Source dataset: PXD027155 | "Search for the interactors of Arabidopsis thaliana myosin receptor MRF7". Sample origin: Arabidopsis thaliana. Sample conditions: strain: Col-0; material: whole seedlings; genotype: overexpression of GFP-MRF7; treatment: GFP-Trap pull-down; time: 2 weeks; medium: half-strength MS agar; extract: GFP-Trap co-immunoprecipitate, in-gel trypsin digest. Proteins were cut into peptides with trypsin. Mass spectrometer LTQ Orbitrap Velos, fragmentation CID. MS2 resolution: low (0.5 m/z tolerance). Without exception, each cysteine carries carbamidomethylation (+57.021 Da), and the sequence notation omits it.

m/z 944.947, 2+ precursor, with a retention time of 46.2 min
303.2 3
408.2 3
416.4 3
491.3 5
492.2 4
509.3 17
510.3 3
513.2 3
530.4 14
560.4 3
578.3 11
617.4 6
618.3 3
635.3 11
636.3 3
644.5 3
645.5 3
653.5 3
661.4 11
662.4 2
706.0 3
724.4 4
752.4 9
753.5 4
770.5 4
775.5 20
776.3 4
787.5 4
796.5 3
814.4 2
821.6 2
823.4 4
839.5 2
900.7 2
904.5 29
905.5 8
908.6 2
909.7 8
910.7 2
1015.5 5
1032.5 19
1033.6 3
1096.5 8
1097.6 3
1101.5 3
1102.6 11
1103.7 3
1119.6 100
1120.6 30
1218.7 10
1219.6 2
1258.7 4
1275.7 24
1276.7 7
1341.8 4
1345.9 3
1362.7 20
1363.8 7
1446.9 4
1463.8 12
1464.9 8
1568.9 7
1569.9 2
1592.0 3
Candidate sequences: {"EPAQTSGVSQENMNLQR": 0.99}
Modified residues: none
Formula: C75H125N25O30S
Theoretical neutral mass: 1887.8745 Da
Cleavages seen: 13 of 16
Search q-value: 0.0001
Measured neutral mass: 1887.879 Da
Fragment ions: 303.2 [y2], 416.4 [y3], 530.4 [y4], 661.4 [y5], 775.5 [y6], 904.5 [y7], 1032.5 [y8], 1119.6 [y9], 560.4 [y9^2+], 1218.7 [y10], 1275.7 [y11], 1362.7 [y12], 1463.8 [y13], 796.5 [y14^2+], 770.5 [b8], 1015.5 [y8-NH3], 1101.5 [y9-H2O], 1102.6 [y9-NH3], 1258.7 [y11-NH3], 408.2 [b4-H2O], 509.3 [b5-H2O], 752.4 [b8-H2O], 839.5 [b9-H2O], 1096.5 [b11-H2O], 1568.9 [b15-H2O], 662.4 [y5 iso1], 776.3 [y6 iso1], 905.5 [y7 iso1], 1033.6 [y8 iso1], 1103.7 [y9-NH3 iso1], 1120.6 [y9 iso1], 1219.6 [y10 iso1], 1276.7 [y11 iso1], 1363.8 [y12 iso1], 1464.9 [y13 iso1]